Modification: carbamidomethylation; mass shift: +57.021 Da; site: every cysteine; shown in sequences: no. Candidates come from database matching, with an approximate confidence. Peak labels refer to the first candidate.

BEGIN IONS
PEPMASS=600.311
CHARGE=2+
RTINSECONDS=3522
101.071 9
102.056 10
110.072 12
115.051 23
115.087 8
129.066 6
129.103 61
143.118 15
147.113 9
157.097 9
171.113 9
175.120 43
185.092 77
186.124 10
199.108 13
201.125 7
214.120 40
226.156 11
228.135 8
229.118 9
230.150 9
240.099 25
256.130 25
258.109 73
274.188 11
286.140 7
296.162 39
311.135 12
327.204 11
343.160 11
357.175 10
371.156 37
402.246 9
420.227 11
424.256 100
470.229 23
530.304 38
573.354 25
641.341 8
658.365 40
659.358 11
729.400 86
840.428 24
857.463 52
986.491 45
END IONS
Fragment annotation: Q immonium = 101.071, E immonium = 102.056, b1 = 115.051, y1 = 175.120, a2 = 186.124, b2 = 214.120, y2 = 274.188, b3 = 343.160, int VEQ = 357.175, y3 = 402.246, y4 = 530.304, y5-NH3 = 641.341, y5 = 658.365, y6 = 729.400, y7-NH3 = 840.428, y7 = 857.463, y8 = 986.491
Peptide call: [Carbamyl]-AVEQAQQQVR
Confidence: very likely
Modifications: carbamylation on the N-terminus
Chemical formula: C48H82N18O18
Theoretical neutral mass: 1198.6054 Da
Matched intensity: 41%
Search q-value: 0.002
Measured neutral mass: 1198.607 Da
Residues the ladder does not order: none

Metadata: The sample was digested using trypsin. The instrument was Q Exactive.